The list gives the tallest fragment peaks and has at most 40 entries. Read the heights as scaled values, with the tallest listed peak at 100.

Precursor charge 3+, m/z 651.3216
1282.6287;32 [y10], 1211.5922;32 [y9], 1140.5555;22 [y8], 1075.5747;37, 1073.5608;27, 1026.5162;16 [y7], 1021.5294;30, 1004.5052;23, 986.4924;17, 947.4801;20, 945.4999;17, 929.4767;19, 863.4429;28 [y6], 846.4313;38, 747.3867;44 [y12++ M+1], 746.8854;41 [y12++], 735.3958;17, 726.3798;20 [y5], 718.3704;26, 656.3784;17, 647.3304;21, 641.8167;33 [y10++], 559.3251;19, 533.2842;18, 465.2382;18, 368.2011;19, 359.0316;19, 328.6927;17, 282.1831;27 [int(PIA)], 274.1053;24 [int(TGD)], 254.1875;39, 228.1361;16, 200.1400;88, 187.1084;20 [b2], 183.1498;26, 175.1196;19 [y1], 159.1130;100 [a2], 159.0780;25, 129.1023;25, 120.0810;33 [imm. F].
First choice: SVTGDPIAANYHFAWFR
Assignment confidence: 0.99
PTMs: none | Theoretical neutral mass: 1950.9377 Da | Error: +2.7 ppm | Share of listed intensity explained: 43% | Bond coverage: 9 of 16 | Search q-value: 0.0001 | Neutral mass: 1950.943 Da | Residues the ladder does not order: S1-V2, T3-D5, P6-I7, F13-F16

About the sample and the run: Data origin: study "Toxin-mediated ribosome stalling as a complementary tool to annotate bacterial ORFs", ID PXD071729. The biological material was derived from Mycobacterium tuberculosis H37Rv. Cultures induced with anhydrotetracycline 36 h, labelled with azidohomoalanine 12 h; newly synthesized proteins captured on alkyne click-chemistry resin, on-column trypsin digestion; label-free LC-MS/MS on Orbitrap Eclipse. Enzyme used for proteolysis: trypsin. The measurements were made on Orbitrap Eclipse.